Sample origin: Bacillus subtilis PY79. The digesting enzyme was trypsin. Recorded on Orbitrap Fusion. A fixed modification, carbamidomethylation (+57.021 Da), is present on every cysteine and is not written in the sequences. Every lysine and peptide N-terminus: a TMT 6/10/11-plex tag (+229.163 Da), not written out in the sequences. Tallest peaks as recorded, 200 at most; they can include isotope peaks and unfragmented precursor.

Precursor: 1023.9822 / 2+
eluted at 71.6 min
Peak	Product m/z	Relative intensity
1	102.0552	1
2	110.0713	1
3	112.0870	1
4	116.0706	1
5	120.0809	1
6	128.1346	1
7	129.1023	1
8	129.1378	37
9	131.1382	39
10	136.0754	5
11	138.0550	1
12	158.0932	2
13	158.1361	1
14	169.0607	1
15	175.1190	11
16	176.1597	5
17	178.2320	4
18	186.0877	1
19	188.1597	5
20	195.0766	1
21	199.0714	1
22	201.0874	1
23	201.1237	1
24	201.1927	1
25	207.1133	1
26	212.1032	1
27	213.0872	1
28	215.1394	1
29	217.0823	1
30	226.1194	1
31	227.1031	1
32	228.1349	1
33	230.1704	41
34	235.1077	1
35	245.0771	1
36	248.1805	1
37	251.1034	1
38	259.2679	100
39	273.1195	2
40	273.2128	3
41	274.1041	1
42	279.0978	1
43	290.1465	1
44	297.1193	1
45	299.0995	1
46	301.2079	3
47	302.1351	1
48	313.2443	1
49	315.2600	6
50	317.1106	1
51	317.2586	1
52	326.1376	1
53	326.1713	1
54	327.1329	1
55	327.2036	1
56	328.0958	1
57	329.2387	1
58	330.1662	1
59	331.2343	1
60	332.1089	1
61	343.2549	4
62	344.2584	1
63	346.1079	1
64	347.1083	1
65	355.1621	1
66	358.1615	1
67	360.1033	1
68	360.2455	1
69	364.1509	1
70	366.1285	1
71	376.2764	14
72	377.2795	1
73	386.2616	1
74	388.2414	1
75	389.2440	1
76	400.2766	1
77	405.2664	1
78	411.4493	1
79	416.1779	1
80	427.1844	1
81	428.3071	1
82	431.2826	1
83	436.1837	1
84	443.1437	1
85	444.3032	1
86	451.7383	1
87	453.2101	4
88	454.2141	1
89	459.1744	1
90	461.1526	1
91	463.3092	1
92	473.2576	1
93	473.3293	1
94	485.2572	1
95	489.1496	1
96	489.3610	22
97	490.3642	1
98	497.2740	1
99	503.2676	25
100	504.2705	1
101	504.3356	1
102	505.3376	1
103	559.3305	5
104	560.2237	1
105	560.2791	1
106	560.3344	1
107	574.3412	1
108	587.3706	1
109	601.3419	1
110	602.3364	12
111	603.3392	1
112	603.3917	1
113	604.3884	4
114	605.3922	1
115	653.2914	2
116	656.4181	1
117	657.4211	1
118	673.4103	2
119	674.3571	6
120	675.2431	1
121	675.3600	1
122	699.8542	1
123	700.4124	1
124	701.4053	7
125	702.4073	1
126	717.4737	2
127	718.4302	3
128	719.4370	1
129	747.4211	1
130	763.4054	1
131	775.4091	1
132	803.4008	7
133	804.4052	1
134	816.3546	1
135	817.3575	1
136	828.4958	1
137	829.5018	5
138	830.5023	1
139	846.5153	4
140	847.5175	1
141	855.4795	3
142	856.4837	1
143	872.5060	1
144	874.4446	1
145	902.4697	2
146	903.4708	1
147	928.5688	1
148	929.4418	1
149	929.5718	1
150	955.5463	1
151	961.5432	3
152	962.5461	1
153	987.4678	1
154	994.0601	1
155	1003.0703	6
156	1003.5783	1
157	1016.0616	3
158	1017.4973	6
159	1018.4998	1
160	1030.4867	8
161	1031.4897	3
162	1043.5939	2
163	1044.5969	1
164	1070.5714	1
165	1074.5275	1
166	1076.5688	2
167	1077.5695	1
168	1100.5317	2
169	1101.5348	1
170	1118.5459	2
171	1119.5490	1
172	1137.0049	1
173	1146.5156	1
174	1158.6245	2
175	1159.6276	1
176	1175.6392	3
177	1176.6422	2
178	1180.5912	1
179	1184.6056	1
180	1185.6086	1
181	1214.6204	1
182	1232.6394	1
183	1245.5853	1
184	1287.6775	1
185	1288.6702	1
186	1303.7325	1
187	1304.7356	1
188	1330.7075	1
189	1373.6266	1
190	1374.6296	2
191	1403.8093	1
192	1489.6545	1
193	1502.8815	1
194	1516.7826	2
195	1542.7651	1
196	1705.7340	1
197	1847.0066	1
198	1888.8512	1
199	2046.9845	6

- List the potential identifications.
  ITDDEVDTLYAEYDR
Conf.: good, 90%

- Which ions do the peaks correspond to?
  immonium E (102.0552); immonium R-NH3 (112.0870); reporter ion (128.1346); reporter ion (129.1378); reporter ion (131.1382); immonium Y (136.0754); y1-NH3 (158.0932); y1 (175.1190); cleaved tag (230.1704); y2-NH3 (273.1195); y2 (290.1465); a1 (315.2600); b1 (343.2549); b1 iso1 (344.2584); y3-NH3 (436.1837); b2 (444.3032); y3 (453.2101); y3 iso1 (454.2141); b3 (559.3305); b3 iso1 (560.3344); y5 (653.2914); b4 (674.3571); b4 iso1 (675.3600); a5 (775.4091); b5 (803.4008); b5 iso1 (804.4052); y6 (816.3546); y6 iso1 (817.3575); b6 (902.4697); b6 iso1 (903.4708); y7 (929.4418); b7 (1017.4973); b7 iso1 (1018.4998); y8 (1030.4867); y8 iso1 (1031.4897); b8-H2O (1100.5317); b8-H2O iso1 (1101.5348); b8 (1118.5459); b8 iso1 (1119.5490); y11 (1373.6266); y11 iso1 (1374.6296); parent (2046.9845)

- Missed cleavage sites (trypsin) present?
  None were missed.